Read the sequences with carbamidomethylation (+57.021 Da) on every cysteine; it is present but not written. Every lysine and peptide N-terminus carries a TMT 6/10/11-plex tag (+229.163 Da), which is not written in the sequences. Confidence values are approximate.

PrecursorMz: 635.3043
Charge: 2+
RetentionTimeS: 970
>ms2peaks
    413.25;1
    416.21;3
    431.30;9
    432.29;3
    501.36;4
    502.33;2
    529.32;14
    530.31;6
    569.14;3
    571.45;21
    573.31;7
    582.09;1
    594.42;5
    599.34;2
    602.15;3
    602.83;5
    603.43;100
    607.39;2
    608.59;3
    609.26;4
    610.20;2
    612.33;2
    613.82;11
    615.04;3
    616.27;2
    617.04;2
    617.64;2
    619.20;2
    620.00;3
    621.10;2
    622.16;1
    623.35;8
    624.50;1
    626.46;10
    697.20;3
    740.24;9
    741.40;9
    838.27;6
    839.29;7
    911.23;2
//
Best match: VEDVM[Oxidation]M[Oxidation]ER
Est. probability: 60%
Could also be: none
Measured neutral mass: 1268.594 Da
Peaks accounted for: b(3) (573.31), precursor-H2O²⁺ (626.46), y(5) (697.20)

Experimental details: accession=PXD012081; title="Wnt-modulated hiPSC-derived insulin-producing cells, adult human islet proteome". Species sampled: Homo sapiens. Sample details: run type: fraction series; material: hiPSC-derived pancreatic endocrine cells and adult pancreatic islets (mixed in TMT pool); extract: basic pH reversed-phase peptide fraction. Protease for the digest: trypsin. These are CID spectra acquired on Orbitrap Fusion. Fragment tolerance: 0.5 m/z.